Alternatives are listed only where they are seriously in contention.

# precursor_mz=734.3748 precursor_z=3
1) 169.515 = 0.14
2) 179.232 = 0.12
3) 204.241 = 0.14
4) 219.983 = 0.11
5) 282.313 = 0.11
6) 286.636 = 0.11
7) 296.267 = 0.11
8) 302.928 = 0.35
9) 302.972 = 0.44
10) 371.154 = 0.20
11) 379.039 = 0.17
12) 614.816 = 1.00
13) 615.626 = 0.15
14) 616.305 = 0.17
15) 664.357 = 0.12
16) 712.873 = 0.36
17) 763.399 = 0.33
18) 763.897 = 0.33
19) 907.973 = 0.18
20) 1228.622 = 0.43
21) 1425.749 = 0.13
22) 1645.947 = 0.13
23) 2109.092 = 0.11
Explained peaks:
371.15: b(4)-H2O
614.82: y(12)^2+
712.87: y(14)^2+
763.40: y(15)^2+
763.90: y(15)^2+ 13C
1228.62: y(12)
First choice: ADTTSTVTPVPGQEKGSALEGR
Probability correct: 0.60
Observed mass: 2200.103 Da

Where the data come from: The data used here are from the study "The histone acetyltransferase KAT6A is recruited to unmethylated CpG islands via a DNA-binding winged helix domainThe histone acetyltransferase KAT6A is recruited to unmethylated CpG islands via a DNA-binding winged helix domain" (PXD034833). Sample source (organism): Homo sapiens. Proteins were cut into peptides with trypsin. Fragment spectra were generated by HCD and measured on Q Exactive HF.